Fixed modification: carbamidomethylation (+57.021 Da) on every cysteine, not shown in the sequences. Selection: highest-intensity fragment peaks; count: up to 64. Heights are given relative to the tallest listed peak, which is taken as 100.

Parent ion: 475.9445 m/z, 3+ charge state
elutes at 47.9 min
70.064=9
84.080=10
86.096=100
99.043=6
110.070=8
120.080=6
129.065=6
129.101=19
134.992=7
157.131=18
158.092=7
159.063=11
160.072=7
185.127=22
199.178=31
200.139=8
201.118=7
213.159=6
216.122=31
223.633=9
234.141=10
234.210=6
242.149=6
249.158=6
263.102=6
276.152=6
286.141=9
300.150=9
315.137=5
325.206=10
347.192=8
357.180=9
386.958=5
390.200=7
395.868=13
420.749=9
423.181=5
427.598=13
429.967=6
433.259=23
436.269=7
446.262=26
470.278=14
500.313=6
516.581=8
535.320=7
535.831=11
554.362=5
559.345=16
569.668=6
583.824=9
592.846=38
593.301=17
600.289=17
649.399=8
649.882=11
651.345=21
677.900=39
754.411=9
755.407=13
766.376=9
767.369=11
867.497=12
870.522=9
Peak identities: 276.15 [y2] | 347.19 [y3] | 446.26 [y4] | 223.63 [y4^2] | 559.35 [y5] | 870.52 [y8] | 592.85 [y11^2] | 649.40 [y12^2] | 433.26 [y12^3] | 677.90 [y13^2] | 129.07 [b2] | 242.15 [b3] | 357.18 [b4] | 754.41 [b8] | 867.50 [b9] | 129.10 [y1-H2O] | 470.28 [parent-NH3^3] | 286.14 [internal GLD] | 70.06 [imm P] | 84.08 [imm K-NH3] | 86.10 [imm L/I]
Plausible peptides:
  AGLDAKPTILVAEK	90%
Mods: none; Chemical formula: C64H112N16O20; Bond coverage: 10 of 13; From protein: D-3-phosphoglycerate dehydrogenase (L484_027471, W9SMF3); Residues the ladder does not order: A5-K6, P7-T8, E13-K14

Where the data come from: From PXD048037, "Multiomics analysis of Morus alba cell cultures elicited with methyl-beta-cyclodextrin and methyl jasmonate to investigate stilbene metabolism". The sample material stems from Morus alba. Conditions of this sample: material: suspension culture cells; extract: total protein, phenol extraction, tryptic digest; time: 72 h. Proteolysis was carried out with trypsin. Mass spectrometer: 6550 iFunnel Q-TOF LC/MS. Fragmentation method: CID.